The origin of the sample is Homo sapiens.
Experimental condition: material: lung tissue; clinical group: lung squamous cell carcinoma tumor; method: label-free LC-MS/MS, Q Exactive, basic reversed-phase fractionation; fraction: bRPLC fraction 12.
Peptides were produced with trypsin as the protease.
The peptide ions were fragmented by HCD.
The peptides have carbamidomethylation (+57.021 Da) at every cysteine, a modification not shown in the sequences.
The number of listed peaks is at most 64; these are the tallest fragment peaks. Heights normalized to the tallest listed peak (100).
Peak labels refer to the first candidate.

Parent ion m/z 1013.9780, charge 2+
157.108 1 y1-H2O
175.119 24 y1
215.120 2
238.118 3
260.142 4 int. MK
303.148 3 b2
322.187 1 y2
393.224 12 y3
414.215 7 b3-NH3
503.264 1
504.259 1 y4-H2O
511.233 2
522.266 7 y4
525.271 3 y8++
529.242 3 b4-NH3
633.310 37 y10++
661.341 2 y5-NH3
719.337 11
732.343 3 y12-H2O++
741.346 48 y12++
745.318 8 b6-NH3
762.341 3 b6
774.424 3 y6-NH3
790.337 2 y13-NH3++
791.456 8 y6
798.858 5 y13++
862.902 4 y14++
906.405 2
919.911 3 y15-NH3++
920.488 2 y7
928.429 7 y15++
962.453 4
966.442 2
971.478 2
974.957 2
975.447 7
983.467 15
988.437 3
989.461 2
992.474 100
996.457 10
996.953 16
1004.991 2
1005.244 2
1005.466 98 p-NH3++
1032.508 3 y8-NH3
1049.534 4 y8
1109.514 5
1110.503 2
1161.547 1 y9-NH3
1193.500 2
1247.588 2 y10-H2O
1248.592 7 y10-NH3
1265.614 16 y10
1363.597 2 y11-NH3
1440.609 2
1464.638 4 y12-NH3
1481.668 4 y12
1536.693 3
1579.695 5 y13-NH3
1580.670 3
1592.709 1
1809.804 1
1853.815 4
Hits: {"(+43.01)-KMKDTDSEEEIREAFR": "confident"}
Modified residues: carbamylation on the N-terminus
Error: -0.6 ppm
Explained intensity: 63%
Bonds covered: 12 of 15
Precursor neutral mass: 2025.941 Da